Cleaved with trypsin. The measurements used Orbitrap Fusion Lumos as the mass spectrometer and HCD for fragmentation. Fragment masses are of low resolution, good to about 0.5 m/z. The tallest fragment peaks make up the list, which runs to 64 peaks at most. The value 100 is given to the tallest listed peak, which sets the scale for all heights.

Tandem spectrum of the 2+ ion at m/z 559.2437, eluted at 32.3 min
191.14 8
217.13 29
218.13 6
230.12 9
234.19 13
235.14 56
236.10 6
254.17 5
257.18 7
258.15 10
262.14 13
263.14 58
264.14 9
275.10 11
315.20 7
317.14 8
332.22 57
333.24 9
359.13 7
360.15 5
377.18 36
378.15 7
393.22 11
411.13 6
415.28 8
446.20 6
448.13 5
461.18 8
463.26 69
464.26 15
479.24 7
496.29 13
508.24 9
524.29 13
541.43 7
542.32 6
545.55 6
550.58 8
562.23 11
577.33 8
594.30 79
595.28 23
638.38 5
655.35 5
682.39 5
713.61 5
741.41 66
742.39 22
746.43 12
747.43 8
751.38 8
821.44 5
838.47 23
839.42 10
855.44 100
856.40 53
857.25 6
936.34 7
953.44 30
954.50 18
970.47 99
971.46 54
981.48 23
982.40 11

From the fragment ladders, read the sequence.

The precursor's neutral mass is 1116.473 Da, given m/z 559.2437 and charge 2+.

y series from the C-terminal end, starting value H2O + H+ (19.018):
y2 275.10: +256.08 = possibly K/Q + K/Q
y3 332.22: +57.12 = G
y4 463.26: +131.04 = M
y5 594.30: +131.04 = M
y6 741.41: +147.11 = F
y7 855.44: +114.03 = N
y8 970.47: +115.03 = D
Going from the last y ion to the whole peptide (MH+): 147.01 = F

Take a proton (1.007) as the start and read the b series from the N-terminus:
b2 263.14: +262.13 = a gap, perhaps D + F, or D + M(+15.99), or M + M, or V + Y
b3 377.18: +114.04 = N
b4 524.29: +147.11 = F
b5 655.35: +131.06 = M

Sequence with mass gaps: FDNFMMG<256.08>.

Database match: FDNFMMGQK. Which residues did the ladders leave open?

QK accounts for the 256.08 gap (calc. 256.154).
Its calculated mass is 1116.473 Da, and the precursor gives 1116.473.

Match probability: 99%
Fragment ions:
a2	235.14
y2-H2O	257.18
y2-NH3	258.15
b2	263.14
y2	275.10
y3-NH3	315.20
y3	332.22
b3-H2O	359.13
b3	377.18
b3 M+1	378.15
y4-NH3	446.20
y4	463.26
y4 M+1	464.26
a4	496.29
b4	524.29
y5-NH3	577.33
y5	594.30
y5 M+1	595.28
b5-NH3	638.38
b5	655.35
y6	741.41
y6 M+1	742.39
y7-NH3	838.47
y7-NH3 M+1	839.42
y7	855.44
y7 M+1	856.40
b8-H2O or y8-NH3	953.44
y8	970.47